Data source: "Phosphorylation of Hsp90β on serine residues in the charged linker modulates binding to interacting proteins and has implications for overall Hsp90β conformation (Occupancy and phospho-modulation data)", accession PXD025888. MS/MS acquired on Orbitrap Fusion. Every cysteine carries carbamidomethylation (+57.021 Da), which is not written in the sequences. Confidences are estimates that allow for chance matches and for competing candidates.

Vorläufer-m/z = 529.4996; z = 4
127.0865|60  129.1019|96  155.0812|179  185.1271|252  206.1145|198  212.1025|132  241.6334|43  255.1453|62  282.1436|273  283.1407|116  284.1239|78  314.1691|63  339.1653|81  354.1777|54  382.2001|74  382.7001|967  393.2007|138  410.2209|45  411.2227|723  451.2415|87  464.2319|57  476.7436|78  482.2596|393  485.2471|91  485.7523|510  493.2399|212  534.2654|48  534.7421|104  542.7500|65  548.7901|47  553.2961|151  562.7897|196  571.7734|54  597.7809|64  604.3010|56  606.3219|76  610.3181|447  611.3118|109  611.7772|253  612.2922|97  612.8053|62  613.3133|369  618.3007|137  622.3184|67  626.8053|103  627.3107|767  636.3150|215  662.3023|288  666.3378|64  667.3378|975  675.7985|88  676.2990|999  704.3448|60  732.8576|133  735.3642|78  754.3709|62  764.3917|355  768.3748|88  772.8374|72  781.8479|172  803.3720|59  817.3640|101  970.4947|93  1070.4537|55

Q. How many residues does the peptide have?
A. It contains 20 residues.

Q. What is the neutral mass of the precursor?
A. (m/z − 1.00728) × 4 = 2113.969 Da.

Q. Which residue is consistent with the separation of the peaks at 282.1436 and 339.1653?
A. Peak-to-peak difference 57.0217; matches glycine (G), residue mass 57.0215.

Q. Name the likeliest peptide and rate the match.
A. R(+10)DGPGLER(+10)S(ph)PGEPGGAAPER(+10) - 0.99

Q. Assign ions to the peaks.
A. 127.0865 [internal GP-CO]; 155.0812 [internal GP]; 185.1271 [y1]; 206.1145 [y3++]; 212.1025 [internal GPG]; 241.6334 [y4++]; 282.1436 [b2]; 283.1407 [internal PGGA]; 284.1239 [internal PGE]; 314.1691 [y2]; 339.1653 [b3]; 354.1777 [internal PGGAA]; 382.7001 [y8++]; 411.2227 [y3]; 451.2415 [b8++]; 482.2596 [y4]; 485.7523 [b9-H3PO4++]; 493.2399 [b5]; 534.7421 [b9++]; 553.2961 [y5]; 562.7897 [b11-H3PO4++]; 606.3219 [b6]; 610.3181 [y6]; 611.3118 [y6 13C]; 611.7772 [b11++]; 627.3107 [b12-H3PO4++]; 667.3378 [y7]; 676.2990 [b12++]; 704.3448 [b14-H3PO4++]; 732.8576 [b15-H3PO4++]; 735.3642 [b7]; 764.3917 [y8]; 768.3748 [b16-H3PO4++]; 772.8374 [b15-H2O++]; 781.8479 [b15++]; 817.3640 [b16++]; 970.4947 [b9-H3PO4]

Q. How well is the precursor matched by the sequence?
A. Theoretical m/z = 529.4994, thus error = +0.4 ppm.

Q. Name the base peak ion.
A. Peak at m/z 676.2990, assigned b12++: the first 12 residues (RDGPGLERSPGE), charge 2+.

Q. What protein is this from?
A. NAD-dependent protein deacetylase sirtuin-1 (SIRT1, Q96EB6), residues 39 to 58.

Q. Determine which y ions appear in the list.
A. y1, y2, y3, y4, y5, y6, y7 and y8.